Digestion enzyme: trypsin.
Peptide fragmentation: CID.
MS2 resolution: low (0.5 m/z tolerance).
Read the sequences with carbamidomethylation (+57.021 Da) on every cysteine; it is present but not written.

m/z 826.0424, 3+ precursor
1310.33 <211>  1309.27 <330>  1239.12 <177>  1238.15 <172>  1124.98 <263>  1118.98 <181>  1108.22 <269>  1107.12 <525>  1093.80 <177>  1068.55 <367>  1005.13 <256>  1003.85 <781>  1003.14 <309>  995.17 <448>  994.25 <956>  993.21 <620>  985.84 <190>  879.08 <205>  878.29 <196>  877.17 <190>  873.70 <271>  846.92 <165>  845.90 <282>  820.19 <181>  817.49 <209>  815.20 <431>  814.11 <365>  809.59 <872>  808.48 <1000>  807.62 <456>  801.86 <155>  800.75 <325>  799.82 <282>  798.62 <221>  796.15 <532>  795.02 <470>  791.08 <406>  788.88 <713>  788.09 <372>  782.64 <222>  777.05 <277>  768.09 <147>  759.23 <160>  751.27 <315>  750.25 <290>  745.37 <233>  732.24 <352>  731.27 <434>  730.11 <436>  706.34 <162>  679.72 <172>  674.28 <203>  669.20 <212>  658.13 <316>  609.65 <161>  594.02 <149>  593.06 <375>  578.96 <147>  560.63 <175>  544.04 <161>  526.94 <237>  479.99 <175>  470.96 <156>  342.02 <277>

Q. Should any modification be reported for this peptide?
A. Yes, it bears acetylation on the N-terminus.

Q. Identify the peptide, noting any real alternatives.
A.
1) [+42.0106]-ANNEGEETKNEVNQFHSSFPR, 99%

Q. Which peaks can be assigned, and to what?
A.
342.02  b3
593.06  y5
594.02  y5 13C
609.65  y10++
674.28  y11++
679.72  b12++
800.75  b14++
820.19  prec-H2O+++
845.90  y14++
985.84  b17++
1003.85  y17++
1124.98  y19++

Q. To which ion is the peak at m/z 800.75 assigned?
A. m/z 800.75 is due to b14++, that is, the first 14 residues (ANNEGEETKNEVNQ), charge 2+.